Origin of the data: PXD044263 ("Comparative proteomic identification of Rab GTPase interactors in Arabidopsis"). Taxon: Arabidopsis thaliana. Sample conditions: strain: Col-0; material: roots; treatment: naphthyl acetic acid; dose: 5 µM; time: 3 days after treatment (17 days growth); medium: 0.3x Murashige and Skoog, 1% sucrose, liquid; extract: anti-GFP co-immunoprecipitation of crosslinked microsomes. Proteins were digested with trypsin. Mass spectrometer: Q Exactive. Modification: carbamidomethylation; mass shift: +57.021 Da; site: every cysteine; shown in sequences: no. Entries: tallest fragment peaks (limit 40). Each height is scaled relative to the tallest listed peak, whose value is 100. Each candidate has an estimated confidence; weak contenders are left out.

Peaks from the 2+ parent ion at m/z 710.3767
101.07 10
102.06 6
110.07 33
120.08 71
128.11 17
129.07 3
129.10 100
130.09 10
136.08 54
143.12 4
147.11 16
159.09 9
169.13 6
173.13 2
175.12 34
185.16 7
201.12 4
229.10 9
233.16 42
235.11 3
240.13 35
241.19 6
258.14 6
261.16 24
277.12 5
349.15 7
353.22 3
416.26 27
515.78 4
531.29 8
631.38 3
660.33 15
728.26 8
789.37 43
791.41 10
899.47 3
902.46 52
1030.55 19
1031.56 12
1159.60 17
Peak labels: 175.12 y(1) +R; 416.26 y(3) +LQ; 531.29 y(4) +D; 660.33 y(5) +E; 789.37 y(6) +E; 902.46 y(7) +L; 1030.55 y(8) +K; 515.78 y(8)++; 1159.60 y(9) +E; 261.16 b(2) +LF; 631.38 b(5) +EKL; 233.16 a(2); 240.13 internal EK-H2O; 258.14 internal EK; 277.12 internal FE; 101.07 imm(Q); 102.06 imm(E); 120.08 imm(F)
Plausible peptides:
1. LFEKLEEDLQR (0.99)
Modified residues: none
Elemental formula: C63H102N16O21
Calculated monoisotopic mass: 1418.7405 Da
Precursor error: -1.2 ppm
Order not shown by the fragments: L1-F2, L9-Q10